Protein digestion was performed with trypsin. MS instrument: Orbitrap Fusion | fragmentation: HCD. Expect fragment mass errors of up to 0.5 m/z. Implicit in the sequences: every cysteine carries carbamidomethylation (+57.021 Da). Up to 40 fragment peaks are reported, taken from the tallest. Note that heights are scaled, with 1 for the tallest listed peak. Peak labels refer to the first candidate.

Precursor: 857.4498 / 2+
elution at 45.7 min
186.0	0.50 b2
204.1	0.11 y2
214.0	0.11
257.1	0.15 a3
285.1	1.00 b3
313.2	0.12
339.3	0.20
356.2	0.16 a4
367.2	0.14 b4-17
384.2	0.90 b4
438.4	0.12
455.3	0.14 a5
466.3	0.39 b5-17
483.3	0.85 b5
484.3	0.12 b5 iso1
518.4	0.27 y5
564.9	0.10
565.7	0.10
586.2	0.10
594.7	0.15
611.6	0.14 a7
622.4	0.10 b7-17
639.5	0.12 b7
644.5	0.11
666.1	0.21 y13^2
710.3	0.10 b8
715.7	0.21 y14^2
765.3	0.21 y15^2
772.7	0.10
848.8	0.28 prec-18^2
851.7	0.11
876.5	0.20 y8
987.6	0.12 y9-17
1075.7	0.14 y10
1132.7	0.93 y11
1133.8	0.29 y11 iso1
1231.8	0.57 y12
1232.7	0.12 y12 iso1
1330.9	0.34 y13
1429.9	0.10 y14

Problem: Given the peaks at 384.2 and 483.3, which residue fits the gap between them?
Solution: The gap comes to 99.1. The residue that fits is valine (V), residue mass 99.1.

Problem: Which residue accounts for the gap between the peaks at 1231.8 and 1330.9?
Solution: The gap amounts to 99.1; the matching residue is valine (V) at residue mass 99.1.

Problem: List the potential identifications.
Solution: ANVVVVGAQWGDEGKGK
Chance of being right: 99%

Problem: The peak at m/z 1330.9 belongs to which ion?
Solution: It is y13 at m/z 1330.9: the last 13 residues (VVGAQWGDEGKGK), charge 1+.